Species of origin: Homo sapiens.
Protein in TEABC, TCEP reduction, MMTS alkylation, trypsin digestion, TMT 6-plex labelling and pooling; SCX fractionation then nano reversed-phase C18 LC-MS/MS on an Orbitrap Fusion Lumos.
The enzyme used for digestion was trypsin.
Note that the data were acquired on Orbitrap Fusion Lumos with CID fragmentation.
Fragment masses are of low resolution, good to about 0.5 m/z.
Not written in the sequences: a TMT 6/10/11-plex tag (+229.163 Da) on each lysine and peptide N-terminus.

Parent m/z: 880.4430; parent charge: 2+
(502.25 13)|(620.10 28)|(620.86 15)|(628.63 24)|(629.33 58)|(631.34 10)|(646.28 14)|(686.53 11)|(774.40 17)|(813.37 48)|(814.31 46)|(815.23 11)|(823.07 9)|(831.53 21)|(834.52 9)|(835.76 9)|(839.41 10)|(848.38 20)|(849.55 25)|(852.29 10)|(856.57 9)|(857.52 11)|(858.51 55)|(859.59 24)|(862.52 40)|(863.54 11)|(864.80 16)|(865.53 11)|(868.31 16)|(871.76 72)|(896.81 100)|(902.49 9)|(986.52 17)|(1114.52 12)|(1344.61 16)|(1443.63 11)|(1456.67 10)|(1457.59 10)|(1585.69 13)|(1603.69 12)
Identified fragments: 871.76 parent-H2O(2+), 858.51 y7, 813.37 b6-H2O, 859.59 y7 isotope, 831.53 b6, 774.40 b5, 986.52 y9, 1344.61 y12, 646.28 b4, 1585.69 b13, 1114.52 y10, 1443.63 y13, 1456.67 b12, 1457.59 b12 isotope, 902.49 b7
Candidate: SVTEQGAELS(-18.01)NEER (30%) / SVTEQGAELSNE(-18.01)ER (25%) / SVTEQGAE(-18.01)LSNEER (20%) / SVTEQGAELSNEE(-18.01)R (10%)
The peaks do not settle the modification site.